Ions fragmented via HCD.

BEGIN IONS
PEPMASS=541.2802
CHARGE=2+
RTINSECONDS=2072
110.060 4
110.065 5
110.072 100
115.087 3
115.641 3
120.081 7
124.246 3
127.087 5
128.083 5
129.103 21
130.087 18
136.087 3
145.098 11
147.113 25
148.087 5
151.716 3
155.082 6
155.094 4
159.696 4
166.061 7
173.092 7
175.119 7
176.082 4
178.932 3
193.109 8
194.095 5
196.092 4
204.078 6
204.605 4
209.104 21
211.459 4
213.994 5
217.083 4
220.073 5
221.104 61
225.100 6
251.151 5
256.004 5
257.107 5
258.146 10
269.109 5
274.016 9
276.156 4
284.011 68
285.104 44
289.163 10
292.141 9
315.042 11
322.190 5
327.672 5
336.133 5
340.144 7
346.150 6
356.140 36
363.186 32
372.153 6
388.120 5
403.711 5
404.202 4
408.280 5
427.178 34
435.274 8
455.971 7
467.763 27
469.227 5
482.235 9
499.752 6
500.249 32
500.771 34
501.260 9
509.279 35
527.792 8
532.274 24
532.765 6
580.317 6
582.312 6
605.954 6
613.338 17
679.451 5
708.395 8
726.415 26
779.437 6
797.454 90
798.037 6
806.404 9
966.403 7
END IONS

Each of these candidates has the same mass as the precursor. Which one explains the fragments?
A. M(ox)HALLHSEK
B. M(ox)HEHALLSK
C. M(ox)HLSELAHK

Best fit: A

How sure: 0.99
Identified fragments:
| m/z | ion |
|---|---|
| 147.11 | y1 +K |
| 276.16 | y2 +E |
| 363.19 | y3 +S |
| 500.25 | y4 +H |
| 613.34 | y5 +L |
| 726.42 | y6 +L |
| 797.45 | y7 +A |
| 467.76 | y8++ +H |
| 285.10 | b2 +M(ox)H |
| 356.14 | b3 +A |
| 469.23 | b4 +L |
| 582.31 | b5 +L |
| 806.40 | b7 +HS |
| 403.71 | b7++ |
| 129.10 | y1-H2O |
| 130.09 | y1-NH3 |
| 258.15 | y2-H2O |
| 482.24 | y4-H2O |
| 779.44 | y7-H2O |
| 221.10 | b2-CH4SO |
| 292.14 | b3-CH4SO |
| 257.11 | a2 |
| 509.28 | parent-CH4SO++ |
| 532.27 | parent-H2O++ |
| 532.77 | parent-NH3++ |
| 209.10 | int(HA) |
| 217.08 | int(SE) |
| 225.10 | int(HS) |
| 251.15 | int(LH) |
| 322.19 | int(HAL) |
| 435.27 | int(HALL) |
| 110.07 | H immonium |